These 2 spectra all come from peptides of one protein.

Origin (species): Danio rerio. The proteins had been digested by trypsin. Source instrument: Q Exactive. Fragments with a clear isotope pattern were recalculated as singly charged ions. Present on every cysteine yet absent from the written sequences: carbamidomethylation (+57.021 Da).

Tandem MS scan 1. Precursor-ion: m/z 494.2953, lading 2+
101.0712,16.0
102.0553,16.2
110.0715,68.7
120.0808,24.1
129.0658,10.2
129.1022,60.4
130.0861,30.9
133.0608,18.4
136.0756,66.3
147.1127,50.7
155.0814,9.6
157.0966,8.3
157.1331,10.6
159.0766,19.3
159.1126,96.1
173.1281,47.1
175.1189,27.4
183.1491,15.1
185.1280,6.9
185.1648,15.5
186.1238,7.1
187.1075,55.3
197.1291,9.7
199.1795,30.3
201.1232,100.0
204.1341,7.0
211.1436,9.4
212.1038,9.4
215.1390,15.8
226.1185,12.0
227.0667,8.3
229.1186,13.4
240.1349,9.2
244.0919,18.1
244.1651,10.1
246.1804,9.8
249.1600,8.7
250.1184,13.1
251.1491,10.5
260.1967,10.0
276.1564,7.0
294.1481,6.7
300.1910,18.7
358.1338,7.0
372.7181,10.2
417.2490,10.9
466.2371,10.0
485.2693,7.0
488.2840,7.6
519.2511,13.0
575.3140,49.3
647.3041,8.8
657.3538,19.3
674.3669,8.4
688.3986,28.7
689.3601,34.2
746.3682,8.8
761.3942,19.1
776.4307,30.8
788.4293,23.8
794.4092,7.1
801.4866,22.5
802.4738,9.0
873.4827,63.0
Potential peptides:
- SVLISAGNVK, 99%
Marked peaks:
159.1126 → a2
129.1022 → y1-H2O
187.1075 → b2
147.1127 → y1
575.3140 → y6
130.0861 → y1-NH3
688.3986 → y7
801.4866 → y8
300.1910 → b3
417.2490 → y4
246.1804 → y2
488.2840 → y5

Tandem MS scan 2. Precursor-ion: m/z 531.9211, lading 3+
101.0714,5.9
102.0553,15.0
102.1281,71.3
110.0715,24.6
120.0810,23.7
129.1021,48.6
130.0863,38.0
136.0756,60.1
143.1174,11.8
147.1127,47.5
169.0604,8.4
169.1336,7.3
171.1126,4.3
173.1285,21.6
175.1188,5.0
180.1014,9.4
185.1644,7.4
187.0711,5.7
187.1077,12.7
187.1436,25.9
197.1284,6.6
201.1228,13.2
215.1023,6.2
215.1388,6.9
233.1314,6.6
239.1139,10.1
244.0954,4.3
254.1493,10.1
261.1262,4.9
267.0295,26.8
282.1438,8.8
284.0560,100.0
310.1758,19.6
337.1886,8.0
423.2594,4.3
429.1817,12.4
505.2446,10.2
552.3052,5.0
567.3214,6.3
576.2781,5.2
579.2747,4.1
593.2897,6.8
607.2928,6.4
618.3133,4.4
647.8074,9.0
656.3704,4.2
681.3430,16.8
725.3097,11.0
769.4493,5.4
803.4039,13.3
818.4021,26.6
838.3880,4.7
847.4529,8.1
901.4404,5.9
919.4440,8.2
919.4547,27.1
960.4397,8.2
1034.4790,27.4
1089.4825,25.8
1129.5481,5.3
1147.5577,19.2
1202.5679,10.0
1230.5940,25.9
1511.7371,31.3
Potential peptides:
- EGLM(ox)LDTHEELYK, 99%
Marked peaks:
136.0756 → Imm-Y
129.1021 → y1-H2O
147.1127 → y1
130.0863 → y1-NH3
1034.4790 → y8
919.4547 → y7
818.4021 → y6
1230.5940 → y10-CH4SO
110.0715 → Imm-H
310.1758 → y2
1147.5577 → y9
681.3430 → y5
102.0553 → a1
429.1817 → b4-H2O
647.8074 → y10++
282.1438 → b3-H2O
169.0604 → b2-H2O
901.4404 → y7-H2O
187.0711 → b2
1129.5481 → y9-H2O
552.3052 → y4
423.2594 → y3

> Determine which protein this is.
Cytoplasmic dynein 1 heavy chain 1 (dync1h1, Q2LEK1).